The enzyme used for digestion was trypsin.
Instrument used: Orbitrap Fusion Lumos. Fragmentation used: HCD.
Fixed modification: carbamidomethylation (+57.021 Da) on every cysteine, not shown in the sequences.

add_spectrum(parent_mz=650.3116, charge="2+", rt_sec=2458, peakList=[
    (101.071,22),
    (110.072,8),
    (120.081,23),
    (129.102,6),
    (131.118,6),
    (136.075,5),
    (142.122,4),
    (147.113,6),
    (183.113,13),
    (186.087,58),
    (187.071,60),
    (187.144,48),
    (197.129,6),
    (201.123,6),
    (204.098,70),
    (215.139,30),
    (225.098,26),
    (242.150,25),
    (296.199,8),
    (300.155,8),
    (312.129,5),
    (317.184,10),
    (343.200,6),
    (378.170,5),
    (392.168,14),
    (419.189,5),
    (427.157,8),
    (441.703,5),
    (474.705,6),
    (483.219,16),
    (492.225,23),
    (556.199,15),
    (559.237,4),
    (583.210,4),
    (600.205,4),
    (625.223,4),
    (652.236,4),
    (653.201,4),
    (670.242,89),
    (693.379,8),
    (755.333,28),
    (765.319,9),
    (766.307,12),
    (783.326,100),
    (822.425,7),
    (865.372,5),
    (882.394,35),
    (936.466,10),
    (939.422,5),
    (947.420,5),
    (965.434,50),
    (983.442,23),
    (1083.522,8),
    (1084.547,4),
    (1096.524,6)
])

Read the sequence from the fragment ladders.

The neutral mass calculated from the precursor m/z 650.3116 and charge 2+ is 1298.609 Da.

b ions in order from the N-terminus, measured from a proton (1.007):
b2 225.098: +224.091 = a gap that fits H + S (order open)
b3 312.129: +87.031 = S
b4 427.157: +115.028 = D
b5 556.199: +129.042 = E
b6 670.242: +114.043 = N
b7 783.326: +113.084 = L/I
b8 882.394: +99.068 = V
b9 983.442: +101.048 = T
b10 1096.524: +113.082 = L/I
What is left from the last b ion to MH+ less water: 185.08 = a gap that fits A + N, or G + Q (order open)

Together the steps give <224.091>SDENLVTL<185.08>, with each open stretch written as its mass. L = Leu or Ile.

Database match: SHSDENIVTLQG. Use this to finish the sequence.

Gap 224.091 -> SH (224.091)
Gap 185.08 -> QG (185.080)
Calculated mass 1298.610 Da; observed 1298.609 Da.

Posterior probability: 0.99
Annotation:
101.071,imm(Q)
110.072,imm(H)
183.113,internal VT-H2O
186.087,y2-H2O
187.071,y2-NH3
187.144,internal TL-CO
197.129,internal TL-H2O
201.123,internal VT
204.098,y2
215.139,internal TL
225.098,b2
242.150,internal LQ
300.155,y3-NH3
312.129,b3
317.184,y3
343.200,internal TLQ
392.168,b7^2
427.157,b4
441.703,b8^2
483.219,b9-H2O^2
492.225,b9^2
556.199,b5
652.236,b6-H2O
670.242,b6
755.333,a7
765.319,b7-H2O
766.307,b7-NH3
783.326,b7
865.372,b8-NH3
882.394,b8
965.434,b9-H2O
983.442,b9
1096.524,b10